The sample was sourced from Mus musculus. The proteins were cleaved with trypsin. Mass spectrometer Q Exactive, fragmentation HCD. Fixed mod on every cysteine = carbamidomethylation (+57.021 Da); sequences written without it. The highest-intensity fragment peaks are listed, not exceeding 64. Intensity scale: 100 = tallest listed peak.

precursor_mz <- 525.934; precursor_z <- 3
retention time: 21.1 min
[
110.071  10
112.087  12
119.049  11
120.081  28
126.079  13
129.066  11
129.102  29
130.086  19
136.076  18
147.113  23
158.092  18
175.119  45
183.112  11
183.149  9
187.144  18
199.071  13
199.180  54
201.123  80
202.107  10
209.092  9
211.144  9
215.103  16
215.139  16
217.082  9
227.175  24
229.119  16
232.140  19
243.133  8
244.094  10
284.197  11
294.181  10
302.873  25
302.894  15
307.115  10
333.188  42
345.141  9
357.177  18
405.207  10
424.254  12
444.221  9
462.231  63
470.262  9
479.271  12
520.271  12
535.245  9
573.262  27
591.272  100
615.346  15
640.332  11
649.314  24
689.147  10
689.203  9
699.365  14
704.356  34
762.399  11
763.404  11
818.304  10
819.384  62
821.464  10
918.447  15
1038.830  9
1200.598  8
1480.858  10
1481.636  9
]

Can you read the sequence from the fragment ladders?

With m/z 525.934 and charge 3+, the precursor has a neutral mass of 1574.780 Da.

Series: y; read from: C-terminus; start: water plus a proton (19.018):
y1 175.119: +156.101 = R
y2 232.140: +57.021 = G
y3 333.188: +101.048 = T
y4 462.231: +129.043 = E
y5 591.272: +129.041 = E
y6 704.356: +113.084 = L/I
y7 819.384: +115.028 = D
y8 918.447: +99.063 = V
Intact peptide (MH+) less the final y ion: 657.34 = an unread stretch

b ions in order from the N-terminus, measured from a proton (1.007):
b2 227.175: +226.168 = a mass that would fit L/I + L/I
b3 284.197: +57.022 = G
b(n) 470.262: +186.065 = perhaps W, or A + D, or E + G (order unknown)

Across the two ladders, b 470.262 to the complement of y 918.447: 188.09 = perhaps S + T (order unknown)

That gives (226.168 Da)G(186.065 Da)(188.09 Da)VDLEETGR; these steps do not settle the rest. L = Leu or Ile.

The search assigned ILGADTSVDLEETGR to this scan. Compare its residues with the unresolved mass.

226.168 Da is IL, whose residues add up to 226.168.
186.065 Da is AD, whose residues add up to 186.064.
188.09 Da is TS, whose residues add up to 188.080.
The whole peptide comes to 1574.779 Da, against 1574.780 measured.

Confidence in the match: 0.99
Ions assigned:
112.09  imm(R-NH3)
129.07  internal-GA
158.09  y1-NH3
175.12  y1
199.07  internal-DT-H2O
199.18  a2
201.12  internal-DL-CO
215.10  internal-VD
215.14  internal-LE-CO
217.08  internal-DT
227.18  b2
229.12  internal-DL
232.14  y2
243.13  internal-LE
244.09  internal-GAD
284.20  b3
333.19  y3
345.14  internal-GADT
357.18  internal-LGAD
444.22  y4-H2O
462.23  y4
470.26  b5
573.26  y5-H2O
591.27  y5
640.33  b7-H2O
704.36  y6
819.38  y7
918.45  y8